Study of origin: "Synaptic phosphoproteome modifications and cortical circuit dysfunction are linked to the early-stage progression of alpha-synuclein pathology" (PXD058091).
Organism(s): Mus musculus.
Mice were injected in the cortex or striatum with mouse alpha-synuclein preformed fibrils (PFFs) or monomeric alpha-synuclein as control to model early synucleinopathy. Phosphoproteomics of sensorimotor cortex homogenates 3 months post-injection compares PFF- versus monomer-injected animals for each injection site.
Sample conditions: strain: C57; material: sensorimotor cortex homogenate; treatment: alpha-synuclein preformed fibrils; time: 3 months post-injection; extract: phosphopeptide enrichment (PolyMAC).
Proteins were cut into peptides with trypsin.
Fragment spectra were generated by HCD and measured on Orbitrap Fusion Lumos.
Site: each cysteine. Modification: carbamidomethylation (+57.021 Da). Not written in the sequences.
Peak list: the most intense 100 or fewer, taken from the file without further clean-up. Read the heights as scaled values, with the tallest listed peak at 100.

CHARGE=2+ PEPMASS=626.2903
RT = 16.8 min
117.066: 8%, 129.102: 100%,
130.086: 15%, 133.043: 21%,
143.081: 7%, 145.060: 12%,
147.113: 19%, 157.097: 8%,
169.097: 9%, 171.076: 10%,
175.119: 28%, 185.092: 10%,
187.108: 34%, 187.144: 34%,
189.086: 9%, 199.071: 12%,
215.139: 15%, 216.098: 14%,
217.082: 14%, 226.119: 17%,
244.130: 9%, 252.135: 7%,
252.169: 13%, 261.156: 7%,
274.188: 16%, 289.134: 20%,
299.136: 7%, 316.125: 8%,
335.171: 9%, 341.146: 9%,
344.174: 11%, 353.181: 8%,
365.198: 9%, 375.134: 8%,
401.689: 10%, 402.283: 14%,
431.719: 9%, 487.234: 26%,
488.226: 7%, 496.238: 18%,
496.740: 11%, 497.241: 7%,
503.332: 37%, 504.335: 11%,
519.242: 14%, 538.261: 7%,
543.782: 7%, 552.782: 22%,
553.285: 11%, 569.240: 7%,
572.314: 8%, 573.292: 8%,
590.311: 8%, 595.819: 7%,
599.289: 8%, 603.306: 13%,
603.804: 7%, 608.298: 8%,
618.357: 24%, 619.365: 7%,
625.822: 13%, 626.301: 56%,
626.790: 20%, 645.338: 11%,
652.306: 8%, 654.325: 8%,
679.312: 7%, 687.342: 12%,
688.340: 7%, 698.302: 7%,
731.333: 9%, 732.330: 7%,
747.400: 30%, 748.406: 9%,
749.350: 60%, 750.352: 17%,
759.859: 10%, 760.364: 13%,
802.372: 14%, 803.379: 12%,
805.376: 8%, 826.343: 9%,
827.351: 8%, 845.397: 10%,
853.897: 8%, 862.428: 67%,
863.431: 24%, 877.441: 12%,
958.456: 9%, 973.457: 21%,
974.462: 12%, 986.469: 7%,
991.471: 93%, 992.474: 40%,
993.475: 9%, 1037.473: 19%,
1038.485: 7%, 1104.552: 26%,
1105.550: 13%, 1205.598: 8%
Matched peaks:
- y1 +K, 147.113
- y4 +EFD, 538.261
- y5 +N, 652.306
- y6 +P, 749.350
- y7 +K, 877.441
- y8 +C, 1037.473
- y8^2+, 519.242
- b3 +DVC, 375.134
- y1-H2O, 129.102
- y1-NH3, 130.086
- y2-H2O, 244.130
- y6-H2O, 731.333
- b7-NH3, 826.343
- a2, 187.108
- immonium C(cam), 133.043
- y6-H2O isotope, 732.330
- y6 isotope, 750.352
- b7-NH3 isotope, 827.351
- y8 isotope, 1038.485
Candidate peptides: {"DVCKPNEFDK": "firm, 99%"}
Elemental formula: C53H82N14O19S; Backbone bonds with an ion: 6 of 9; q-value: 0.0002; Protein: Protein Shroom2 (Shroom2, A2ALU4); Taxon: Mus musculus